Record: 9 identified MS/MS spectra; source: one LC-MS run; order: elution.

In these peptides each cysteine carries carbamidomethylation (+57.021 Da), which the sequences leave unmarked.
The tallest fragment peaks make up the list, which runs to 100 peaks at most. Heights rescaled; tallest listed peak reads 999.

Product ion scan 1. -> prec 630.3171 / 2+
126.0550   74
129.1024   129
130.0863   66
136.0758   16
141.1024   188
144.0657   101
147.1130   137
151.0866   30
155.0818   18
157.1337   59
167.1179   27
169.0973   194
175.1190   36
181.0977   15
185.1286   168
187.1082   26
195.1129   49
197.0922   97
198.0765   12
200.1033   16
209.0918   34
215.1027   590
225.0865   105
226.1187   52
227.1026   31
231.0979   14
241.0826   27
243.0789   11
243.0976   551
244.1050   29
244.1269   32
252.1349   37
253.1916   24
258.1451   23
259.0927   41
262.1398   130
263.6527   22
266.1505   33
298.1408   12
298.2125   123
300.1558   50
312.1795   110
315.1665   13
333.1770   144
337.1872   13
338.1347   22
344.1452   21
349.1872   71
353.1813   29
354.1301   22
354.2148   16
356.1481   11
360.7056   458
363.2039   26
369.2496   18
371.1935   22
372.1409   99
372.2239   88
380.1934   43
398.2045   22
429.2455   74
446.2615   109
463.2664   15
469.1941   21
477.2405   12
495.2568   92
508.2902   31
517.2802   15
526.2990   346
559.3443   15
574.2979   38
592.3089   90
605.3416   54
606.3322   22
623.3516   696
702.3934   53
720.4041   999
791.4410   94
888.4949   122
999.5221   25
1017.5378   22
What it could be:
  [Acetyl]-AEEPAPPPGPQK - 85%
  another sequence or form - 15%
Modified residues: acetylation on the N-terminus
Monoisotopic mass: 1258.6194 Da
Annotated peaks: y7 = 720.4041, y6 = 623.3516, a2 = 215.1027, b2 = 243.0976, y7 2+ = 360.7056, y5 = 526.2990, internal PA = 169.0973, internal PA-CO = 141.1024, y1 = 147.1130, y1-H2O = 129.1024, y9 = 888.4949, y6 2+ = 312.1795, b2-H2O = 225.0865, b3 = 372.1409, y8 = 791.4410, y3 = 372.2239, y4 = 429.2455, internal PPPG = 349.1872, y1-NH3 = 130.0863, internal PQ = 226.1187, internal PP = 195.1129, internal PGPQ = 380.1934, internal EE = 259.0927, internal PPPGPQ = 574.2979, internal PPG = 252.1349, internal EP-H2O = 209.0918, internal PAP = 266.1505, internal EP = 227.1026, internal EE-H2O = 241.0826, internal PP-CO = 167.1179, internal PAPP = 363.2039, y10-H2O = 999.5221, y2-NH3 = 258.1451, b3-H2O = 354.1301, internal EEP-H2O = 338.1347, y10 = 1017.5378, b4 = 469.1941, a3 = 344.1452, internal PG = 155.0818, y3-H2O = 354.2148, internal PAPPPG = 517.2802, internal EE-CO = 231.0979, internal EPA = 298.1408, internal EEP = 356.1481

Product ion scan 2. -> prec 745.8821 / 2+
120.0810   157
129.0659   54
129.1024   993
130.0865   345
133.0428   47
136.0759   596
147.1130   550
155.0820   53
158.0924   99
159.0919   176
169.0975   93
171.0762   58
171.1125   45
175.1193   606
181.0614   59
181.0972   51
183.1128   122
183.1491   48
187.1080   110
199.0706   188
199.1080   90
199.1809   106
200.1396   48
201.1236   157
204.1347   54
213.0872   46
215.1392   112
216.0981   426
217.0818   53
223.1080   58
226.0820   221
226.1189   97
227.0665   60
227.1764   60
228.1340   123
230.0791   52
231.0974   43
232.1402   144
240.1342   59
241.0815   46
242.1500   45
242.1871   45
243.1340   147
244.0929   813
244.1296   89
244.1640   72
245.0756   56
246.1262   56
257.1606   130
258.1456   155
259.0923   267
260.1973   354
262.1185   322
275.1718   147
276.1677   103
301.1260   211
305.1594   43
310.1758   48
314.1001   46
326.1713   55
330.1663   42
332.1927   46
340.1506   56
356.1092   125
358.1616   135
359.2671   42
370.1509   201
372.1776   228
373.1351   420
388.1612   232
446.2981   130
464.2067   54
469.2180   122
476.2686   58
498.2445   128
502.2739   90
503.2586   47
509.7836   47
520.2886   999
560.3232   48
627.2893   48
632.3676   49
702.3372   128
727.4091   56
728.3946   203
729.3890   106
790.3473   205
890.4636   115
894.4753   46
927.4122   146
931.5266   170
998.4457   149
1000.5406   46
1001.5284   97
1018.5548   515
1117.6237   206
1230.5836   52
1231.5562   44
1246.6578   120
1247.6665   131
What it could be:
  NEEVSGELRSEIK isolated at M+1 - 99%
Modified residues: none
Monoisotopic mass: 1488.7420 Da
Annotated peaks: y1-H2O = 129.1024, b2 = 244.0929, y1 = 147.1130, y9 = 1018.5548, a2 = 216.0981, b3 = 373.1351, y2 = 260.1973, y1-NH3 = 130.0865, b2-H2O = 226.0820, y10 = 1117.6237, y8 = 931.5266, internal EEV = 358.1616, y11 isotope = 1247.6665, b3-NH3 = 356.1092, y11 = 1246.6578, y9-NH3 = 1001.5284, internal VSG-H2O = 226.1189, internal VSG = 244.1296, b2-NH3 = 227.0665, y4 = 476.2686, internal EEV-H2O = 340.1506, b11 = 1230.5836, y5 = 632.3676, y9 2+ = 509.7836, y9-H2O = 1000.5406, y2-H2O = 242.1871, internal SEI = 330.1663

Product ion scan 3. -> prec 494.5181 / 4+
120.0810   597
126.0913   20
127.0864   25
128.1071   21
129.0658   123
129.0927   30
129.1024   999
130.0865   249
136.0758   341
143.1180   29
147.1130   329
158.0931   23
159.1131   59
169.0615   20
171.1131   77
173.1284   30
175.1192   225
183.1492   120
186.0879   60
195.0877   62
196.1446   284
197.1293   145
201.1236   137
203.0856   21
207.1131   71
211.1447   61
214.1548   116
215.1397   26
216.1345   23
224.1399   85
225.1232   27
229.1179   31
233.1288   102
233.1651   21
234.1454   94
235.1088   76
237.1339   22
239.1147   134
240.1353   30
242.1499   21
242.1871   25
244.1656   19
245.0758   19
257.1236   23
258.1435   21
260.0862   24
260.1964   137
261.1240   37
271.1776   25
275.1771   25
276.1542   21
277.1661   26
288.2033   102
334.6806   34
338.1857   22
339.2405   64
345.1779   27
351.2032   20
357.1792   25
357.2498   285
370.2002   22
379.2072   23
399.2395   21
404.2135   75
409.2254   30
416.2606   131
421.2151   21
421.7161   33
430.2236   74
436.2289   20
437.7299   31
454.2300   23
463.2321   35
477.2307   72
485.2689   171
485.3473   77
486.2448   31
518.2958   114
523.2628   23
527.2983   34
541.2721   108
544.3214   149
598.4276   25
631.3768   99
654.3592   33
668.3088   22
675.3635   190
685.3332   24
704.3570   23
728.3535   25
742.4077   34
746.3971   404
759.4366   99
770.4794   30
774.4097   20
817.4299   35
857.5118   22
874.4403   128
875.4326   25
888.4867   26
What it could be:
  HTSKPYAGQFSGDIKPLK isolated at M+1 - 99%
Modified residues: none
Monoisotopic mass: 1973.0371 Da
Annotated peaks: y1-H2O = 129.1024, F immonium = 120.0810, Y immonium = 136.0758, y1 = 147.1130, y3 = 357.2498, y1-NH3 = 130.0865, y2 = 260.1964, b2 = 239.1147, y4 = 485.3473, b9-NH3 2+ = 477.2307, y3-H2O = 339.2405, b8 2+ = 421.7161, y7 = 770.4794, y5 = 598.4276, y2-H2O = 242.1871, internal SGD = 260.0862, internal AGQ = 257.1236, y8 = 857.5118, b5 2+ = 276.1542, b4-H2O = 436.2289

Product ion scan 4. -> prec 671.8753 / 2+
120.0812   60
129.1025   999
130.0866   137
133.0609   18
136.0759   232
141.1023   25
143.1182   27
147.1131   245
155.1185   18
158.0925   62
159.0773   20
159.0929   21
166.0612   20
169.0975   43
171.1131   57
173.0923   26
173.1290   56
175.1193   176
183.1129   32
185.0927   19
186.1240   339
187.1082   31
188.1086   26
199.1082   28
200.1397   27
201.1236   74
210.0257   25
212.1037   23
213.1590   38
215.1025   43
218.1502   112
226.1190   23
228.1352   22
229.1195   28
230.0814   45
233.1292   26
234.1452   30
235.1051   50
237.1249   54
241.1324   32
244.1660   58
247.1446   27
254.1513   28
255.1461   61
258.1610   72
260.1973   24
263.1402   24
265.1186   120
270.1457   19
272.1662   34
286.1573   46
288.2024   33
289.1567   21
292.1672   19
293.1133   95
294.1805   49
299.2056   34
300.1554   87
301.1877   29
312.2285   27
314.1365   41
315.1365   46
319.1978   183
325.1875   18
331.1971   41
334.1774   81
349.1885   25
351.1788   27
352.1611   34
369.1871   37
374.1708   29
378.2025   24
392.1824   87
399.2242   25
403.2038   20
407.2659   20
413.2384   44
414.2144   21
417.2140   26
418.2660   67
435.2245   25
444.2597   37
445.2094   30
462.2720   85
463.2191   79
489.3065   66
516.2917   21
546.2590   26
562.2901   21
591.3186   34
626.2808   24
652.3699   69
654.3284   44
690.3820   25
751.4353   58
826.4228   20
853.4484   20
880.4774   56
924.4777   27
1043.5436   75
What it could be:
  LGKYEVYAVTAK isolated at M+1 - 99%
Modified residues: none
Monoisotopic mass: 1340.7340 Da
Annotated peaks: y1-H2O = 129.1025, y1 = 147.1131, Y immonium = 136.0759, y3 = 319.1978, y1-NH3 = 130.0866, y2 = 218.1502, internal YEV = 392.1824, b4 = 462.2720, internal VYA = 334.1774, internal EVYA = 463.2191, y9 = 1043.5436, y2-NH3 = 201.1236, y6 = 652.3699, y4 = 418.2660, y5 = 489.3065, y7 = 751.4353, b2 = 171.1131, y8 = 880.4774, b4-H2O = 444.2597, b3 = 299.2056, b5 = 591.3186, internal YEV-H2O = 374.1708, y3-H2O = 301.1877, y2-H2O = 200.1397, a2 = 143.1182, b8 = 924.4777, b6 = 690.3820, internal YAVT = 435.2245, internal GKY = 349.1885, b7 = 853.4484

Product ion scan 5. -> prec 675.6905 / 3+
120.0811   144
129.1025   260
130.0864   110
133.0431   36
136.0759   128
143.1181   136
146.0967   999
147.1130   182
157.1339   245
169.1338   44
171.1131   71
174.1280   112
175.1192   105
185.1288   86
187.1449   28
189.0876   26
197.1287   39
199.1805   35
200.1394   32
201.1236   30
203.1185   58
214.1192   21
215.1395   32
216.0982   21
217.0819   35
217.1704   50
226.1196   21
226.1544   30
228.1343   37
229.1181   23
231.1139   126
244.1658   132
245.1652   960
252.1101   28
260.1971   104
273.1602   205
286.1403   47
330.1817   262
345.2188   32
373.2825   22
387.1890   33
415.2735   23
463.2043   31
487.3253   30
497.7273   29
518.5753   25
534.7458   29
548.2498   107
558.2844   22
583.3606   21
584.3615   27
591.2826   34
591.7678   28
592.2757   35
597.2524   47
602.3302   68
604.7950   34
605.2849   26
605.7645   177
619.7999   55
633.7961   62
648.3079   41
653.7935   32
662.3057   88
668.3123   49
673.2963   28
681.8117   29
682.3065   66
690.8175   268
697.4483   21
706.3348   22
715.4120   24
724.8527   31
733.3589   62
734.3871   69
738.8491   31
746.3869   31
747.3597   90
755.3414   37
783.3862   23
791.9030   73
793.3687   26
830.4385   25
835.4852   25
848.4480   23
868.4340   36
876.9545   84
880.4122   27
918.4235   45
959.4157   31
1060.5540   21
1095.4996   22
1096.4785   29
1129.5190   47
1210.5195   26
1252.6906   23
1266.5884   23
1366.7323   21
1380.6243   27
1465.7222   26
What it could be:
  [Delta:H(2)C(2)]-VFGIDTNSSSRPNHNIIK - 85%
  another sequence or form - 15%
Modified residues: an acetaldehyde adduct on the N-terminus
Monoisotopic mass: 2024.0439 Da
Annotated peaks: a2 = 245.1652, b3 = 330.1817, y1-H2O = 129.1025, b2 = 273.1602, y1 = 147.1130, F immonium = 120.0811, y4 2+ = 244.1658, y1-NH3 = 130.0864, y2 = 260.1971, y16 2+ = 876.9545, y14 2+ = 791.9030, y13 2+ = 734.3871, internal GID = 286.1403, y16-NH3 2+ = 868.4340, internal GIDT = 387.1890, internal PNHN = 463.2043, y4 = 487.3253, y3 2+ = 187.1449, y7 = 835.4852, y11 = 1252.6906, y15 2+ = 848.4480, y14-NH3 2+ = 783.3862, y3 = 373.2825, y12 = 1366.7323

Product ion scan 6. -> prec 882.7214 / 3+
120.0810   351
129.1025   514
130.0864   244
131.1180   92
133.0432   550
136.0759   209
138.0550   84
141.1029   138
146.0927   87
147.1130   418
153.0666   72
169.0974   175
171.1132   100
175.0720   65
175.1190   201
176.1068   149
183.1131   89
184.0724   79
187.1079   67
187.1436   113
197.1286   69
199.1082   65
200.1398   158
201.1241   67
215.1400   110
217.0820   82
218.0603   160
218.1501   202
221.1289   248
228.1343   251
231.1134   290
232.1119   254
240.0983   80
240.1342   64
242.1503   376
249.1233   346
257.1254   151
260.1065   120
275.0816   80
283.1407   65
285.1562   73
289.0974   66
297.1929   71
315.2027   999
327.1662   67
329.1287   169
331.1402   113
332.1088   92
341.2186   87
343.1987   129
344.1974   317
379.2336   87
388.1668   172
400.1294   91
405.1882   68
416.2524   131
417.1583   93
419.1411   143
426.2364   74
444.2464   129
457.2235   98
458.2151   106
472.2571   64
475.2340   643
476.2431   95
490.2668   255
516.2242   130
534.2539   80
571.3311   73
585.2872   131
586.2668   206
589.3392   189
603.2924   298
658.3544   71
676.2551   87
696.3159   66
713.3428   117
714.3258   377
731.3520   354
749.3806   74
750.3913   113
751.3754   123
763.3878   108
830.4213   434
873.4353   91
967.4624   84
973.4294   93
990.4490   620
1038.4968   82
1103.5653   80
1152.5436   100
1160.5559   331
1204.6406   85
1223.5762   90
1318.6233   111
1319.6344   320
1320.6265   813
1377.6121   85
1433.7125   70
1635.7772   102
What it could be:
  FTIQVSSEDCTGCGLCVQQCPAK isolated at M+1 - 99%
Modified residues: only the fixed ones
Monoisotopic mass: 2644.1390 Da
Annotated peaks: y3 = 315.2027, y4 = 475.2340, y8 = 990.4490, C(cam) immonium = 133.0432, y1-H2O = 129.1025, y7 = 830.4213, y1 = 147.1130, y6-NH3 = 714.3258, internal IQ = 242.1503, y6 = 731.3520, F immonium = 120.0810, b2 = 249.1233, y10 = 1160.5559, b3-H2O = 344.1974, y5 = 603.2924, b2-H2O = 231.1134, b4 = 490.2668, internal CV-CO = 232.1119, internal QV = 228.1343, a2 = 221.1289, y1-NH3 = 130.0864, y5-NH3 = 586.2668, y2 = 218.1501, b5 = 589.3392, internal PA = 169.0974, internal CVQ = 388.1668, internal CPA = 329.1287, internal GC = 218.0603, y2-H2O = 200.1398, internal QQ = 257.1254, internal SSED = 419.1411, internal PA-CO = 141.1029, internal CVQQ = 516.2242, internal TIQ = 343.1987, internal CV = 260.1065, internal TI-CO = 187.1436, internal TI = 215.1400, internal GL = 171.1132, y4-H2O = 457.2235, y8-NH3 = 973.4294, internal QQC = 417.1583, internal SED = 332.1088, internal IQV = 341.2186, y12 = 1377.6121, internal SE = 217.0820, internal GCG = 275.0816, y3-H2O = 297.1929, b6-H2O = 658.3544, internal TI-H2O = 197.1286, y2-NH3 = 201.1241, internal VS = 187.1079, internal QC = 289.0974, internal SS = 175.0720, b4-H2O = 472.2571

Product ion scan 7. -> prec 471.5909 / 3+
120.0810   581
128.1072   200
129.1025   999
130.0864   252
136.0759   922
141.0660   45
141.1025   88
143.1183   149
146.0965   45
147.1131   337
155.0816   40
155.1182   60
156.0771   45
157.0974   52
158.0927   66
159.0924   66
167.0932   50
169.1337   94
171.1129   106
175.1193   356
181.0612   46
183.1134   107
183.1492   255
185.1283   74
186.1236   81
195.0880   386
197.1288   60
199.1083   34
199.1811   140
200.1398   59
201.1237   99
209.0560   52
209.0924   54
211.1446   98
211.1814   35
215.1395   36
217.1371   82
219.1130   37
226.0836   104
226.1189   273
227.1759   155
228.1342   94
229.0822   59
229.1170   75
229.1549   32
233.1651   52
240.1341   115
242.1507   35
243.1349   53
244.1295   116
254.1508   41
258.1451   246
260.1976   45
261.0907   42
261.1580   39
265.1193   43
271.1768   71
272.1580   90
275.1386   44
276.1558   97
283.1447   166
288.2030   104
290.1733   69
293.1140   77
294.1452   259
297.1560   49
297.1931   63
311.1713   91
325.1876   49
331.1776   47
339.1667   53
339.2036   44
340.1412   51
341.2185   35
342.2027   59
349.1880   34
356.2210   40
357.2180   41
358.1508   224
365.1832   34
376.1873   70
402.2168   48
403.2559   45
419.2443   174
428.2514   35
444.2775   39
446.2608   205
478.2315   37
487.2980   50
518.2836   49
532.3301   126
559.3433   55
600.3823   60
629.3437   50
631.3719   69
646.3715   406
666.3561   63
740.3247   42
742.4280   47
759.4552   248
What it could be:
  GKYEFDLIGLEK isolated at M+1 - 99%
Modified residues: none
Monoisotopic mass: 1410.7395 Da
Annotated peaks: y1-H2O = 129.1025, Y immonium = 136.0759, F immonium = 120.0810, y1 = 147.1131, y1-NH3 = 130.0864, y2-H2O = 258.1451, y4 = 446.2608, y2 = 276.1558, b2 = 186.1236, internal FDL = 376.1873, internal DLI = 342.2027, y5 = 559.3433, b3-H2O = 331.1776, b6 = 740.3247, b4 = 478.2315, y4-H2O = 428.2514, b3 = 349.1880

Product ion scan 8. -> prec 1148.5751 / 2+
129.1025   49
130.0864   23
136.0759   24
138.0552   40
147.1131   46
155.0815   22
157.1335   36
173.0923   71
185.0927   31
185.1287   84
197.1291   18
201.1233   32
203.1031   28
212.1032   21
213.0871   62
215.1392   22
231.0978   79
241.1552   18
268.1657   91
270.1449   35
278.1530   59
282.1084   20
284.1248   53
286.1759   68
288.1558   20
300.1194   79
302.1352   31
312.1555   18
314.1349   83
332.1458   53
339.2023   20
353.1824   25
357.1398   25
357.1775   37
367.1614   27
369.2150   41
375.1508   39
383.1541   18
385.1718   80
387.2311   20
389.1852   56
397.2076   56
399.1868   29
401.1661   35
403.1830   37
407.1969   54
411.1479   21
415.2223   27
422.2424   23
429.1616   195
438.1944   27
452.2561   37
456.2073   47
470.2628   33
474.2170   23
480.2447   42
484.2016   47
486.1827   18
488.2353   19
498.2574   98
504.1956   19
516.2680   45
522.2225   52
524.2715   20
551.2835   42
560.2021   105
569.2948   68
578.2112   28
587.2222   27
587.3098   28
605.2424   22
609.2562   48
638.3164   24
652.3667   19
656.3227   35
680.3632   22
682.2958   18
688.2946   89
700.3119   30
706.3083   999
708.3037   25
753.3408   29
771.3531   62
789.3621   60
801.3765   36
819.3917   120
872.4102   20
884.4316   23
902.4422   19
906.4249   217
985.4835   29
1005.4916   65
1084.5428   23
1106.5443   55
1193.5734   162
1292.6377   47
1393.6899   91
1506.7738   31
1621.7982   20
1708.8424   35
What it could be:
  LATETASDITVSTVSLPSDEMK isolated at M+1 - 99%
Modified residues: none
Monoisotopic mass: 2294.1199 Da
Annotated peaks: y6 = 706.3083, y8 = 906.4249, internal PSDE = 429.1616, y11 = 1193.5734, y7 = 819.3917, internal PSDEM = 560.2021, b5-H2O = 498.2574, y13 = 1393.6899, b3-H2O = 268.1657, y6-H2O = 688.2946, b2 = 185.1287, internal TET-H2O = 314.1349, internal PSD = 300.1194, internal TE = 231.0978, internal AT = 173.0923, b6-H2O = 569.2948, b3 = 286.1759, y9 = 1005.4916, b8-H2O = 771.3531, internal TE-H2O = 213.0871, b8 = 789.3621, y2 = 278.1530, b4-H2O = 397.2076, y3-H2O = 389.1852, y10 = 1106.5443, y3 = 407.1969, internal TET = 332.1458, internal ATE-H2O = 284.1248, y4 = 522.2225, y1-H2O = 129.1025, y5 = 609.2562, y12 = 1292.6377, y1 = 147.1131, b5 = 516.2680, internal TASD = 375.1508, internal ATET = 403.1830, a2 = 157.1335, y7-H2O = 801.3765, y16 = 1708.8424, b7-H2O = 656.3227, internal TVS-H2O = 270.1449, internal TV = 201.1233, internal PS = 185.0927, y14 = 1506.7738, internal ATE = 302.1352, b10-H2O = 985.4835, internal TE-CO = 203.1031, b6 = 587.3098, b4 = 415.2223, y12-NH3 2+ = 638.3164, b11-H2O = 1084.5428, y1-NH3 = 130.0864, b9-H2O = 884.4316, internal AT-H2O = 155.0815, internal IT = 215.1392, internal PSD-H2O = 282.1084, internal TVS = 288.1558, y15 = 1621.7982, b9 = 902.4422, internal IT-H2O = 197.1291

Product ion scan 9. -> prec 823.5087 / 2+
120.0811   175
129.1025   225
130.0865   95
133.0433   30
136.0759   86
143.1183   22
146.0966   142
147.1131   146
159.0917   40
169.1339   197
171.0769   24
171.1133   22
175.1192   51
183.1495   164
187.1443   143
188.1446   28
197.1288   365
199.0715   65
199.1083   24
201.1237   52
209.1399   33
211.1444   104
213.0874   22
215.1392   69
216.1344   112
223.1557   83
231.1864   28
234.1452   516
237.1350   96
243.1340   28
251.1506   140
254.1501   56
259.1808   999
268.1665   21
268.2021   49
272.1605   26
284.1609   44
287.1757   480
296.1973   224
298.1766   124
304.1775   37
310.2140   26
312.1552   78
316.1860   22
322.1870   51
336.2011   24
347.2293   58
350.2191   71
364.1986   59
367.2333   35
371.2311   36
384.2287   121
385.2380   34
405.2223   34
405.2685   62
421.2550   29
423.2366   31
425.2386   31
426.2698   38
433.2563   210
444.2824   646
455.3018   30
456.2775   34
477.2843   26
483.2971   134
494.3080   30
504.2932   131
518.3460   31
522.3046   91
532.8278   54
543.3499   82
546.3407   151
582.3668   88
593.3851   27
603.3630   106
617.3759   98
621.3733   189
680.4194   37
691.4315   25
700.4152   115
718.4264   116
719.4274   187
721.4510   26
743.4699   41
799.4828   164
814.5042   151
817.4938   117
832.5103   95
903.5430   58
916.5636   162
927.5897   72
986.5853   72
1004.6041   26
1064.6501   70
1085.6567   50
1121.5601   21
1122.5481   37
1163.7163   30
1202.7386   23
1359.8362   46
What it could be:
  [Delta:H(2)C(2)]-FLPVVHIATVVPISK - 90%
Modified residues: an acetaldehyde adduct on the N-terminus
Monoisotopic mass: 1644.9967 Da
Annotated peaks: a2 = 259.1808, y4 = 444.2824, y2 = 234.1452, b2 = 287.1757, internal PV = 197.1288, y1-H2O = 129.1025, internal PVV = 296.1973, internal PVVH = 433.2563, internal PV-CO = 169.1339, b6 = 719.4274, F immonium = 120.0811, internal LP-CO = 183.1495, internal PVVHI = 546.3407, y8 = 814.5042, y1 = 147.1131, a1 = 146.0966, internal HI = 251.1506, b4 = 483.2971, internal PIS = 298.1766, b3 = 384.2287, y2-H2O = 216.1344, internal LP = 211.1444, internal PVVHIA = 617.3759, internal VH = 237.1350, y1-NH3 = 130.0865, b7 = 832.5103, b5 = 582.3668, internal HI-CO = 223.1557, y5 = 543.3499, y9 = 927.5897, b9-H2O = 986.5853, internal VHI = 350.2191, y10 = 1064.6501, b8 = 903.5430, y3 = 347.2293, internal ATV-H2O = 254.1501, y10 2+ = 532.8278, internal TV = 201.1237, internal HIA = 322.1870, b10-H2O = 1085.6567, y13 = 1359.8362, y7 = 743.4699, y4-H2O = 426.2698, y13 2+ = 680.4194, internal ATVV = 371.2311, internal VH-CO = 209.1399, internal HIAT = 423.2366, y11 = 1163.7163, a4 = 455.3018, internal VHIA = 421.2550, internal ATV = 272.1605, internal LPV = 310.2140, a6 = 691.4315, internal VVH = 336.2011, b11 = 1202.7386

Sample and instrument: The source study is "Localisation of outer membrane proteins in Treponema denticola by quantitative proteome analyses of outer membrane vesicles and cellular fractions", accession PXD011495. The sample is from Treponema denticola ATCC 35405. The sample: strain: ATCC 35405. The proteins had been digested by trypsin. Spectra were acquired by HCD fragmentation; the instrument was Q Exactive.